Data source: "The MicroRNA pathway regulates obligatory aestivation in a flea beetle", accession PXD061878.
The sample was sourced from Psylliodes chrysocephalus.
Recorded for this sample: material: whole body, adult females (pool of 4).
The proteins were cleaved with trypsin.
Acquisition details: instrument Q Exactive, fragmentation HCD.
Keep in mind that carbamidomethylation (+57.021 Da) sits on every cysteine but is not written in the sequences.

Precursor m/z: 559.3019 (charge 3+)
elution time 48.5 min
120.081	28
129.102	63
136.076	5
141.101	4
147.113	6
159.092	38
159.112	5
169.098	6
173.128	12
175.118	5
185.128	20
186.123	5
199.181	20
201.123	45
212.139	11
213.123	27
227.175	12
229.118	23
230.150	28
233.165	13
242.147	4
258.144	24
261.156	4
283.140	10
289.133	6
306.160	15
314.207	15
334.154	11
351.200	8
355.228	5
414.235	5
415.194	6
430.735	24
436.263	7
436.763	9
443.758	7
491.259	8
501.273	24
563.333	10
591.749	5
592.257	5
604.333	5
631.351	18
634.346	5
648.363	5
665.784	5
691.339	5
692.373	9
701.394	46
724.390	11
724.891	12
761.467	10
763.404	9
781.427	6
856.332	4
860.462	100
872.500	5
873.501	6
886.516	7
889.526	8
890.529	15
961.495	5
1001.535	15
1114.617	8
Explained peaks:
m/z 120.081: immonium F
m/z 159.092: immonium W
m/z 175.118: y1
m/z 201.123: a2
m/z 229.118: b2
m/z 351.200: y7^2
m/z 414.235: int. LN(deam)GK
m/z 415.194: b3
m/z 443.758: y9^2
m/z 491.259: y5
m/z 501.273: y10^2
m/z 604.333: y6
m/z 631.351: y12^2
m/z 701.394: y7
m/z 724.390: y13^2
m/z 724.891: y13^2 M+1
m/z 886.516: y9
m/z 1001.535: y10
m/z 1114.617: y11
Peptide matches:
* VEWFLN(deam)GKPLAASSR (confidence 0.90)
Modified residues: deamidation on N6 | Backbone bonds with an ion: 9 of 14 | Protein: Titin (PSYICH_LOCUS13344, A0A9P0D1M7) | Protein positions: 630-644 | Order not shown by the fragments: V1-E2, G7-K8, A11-S14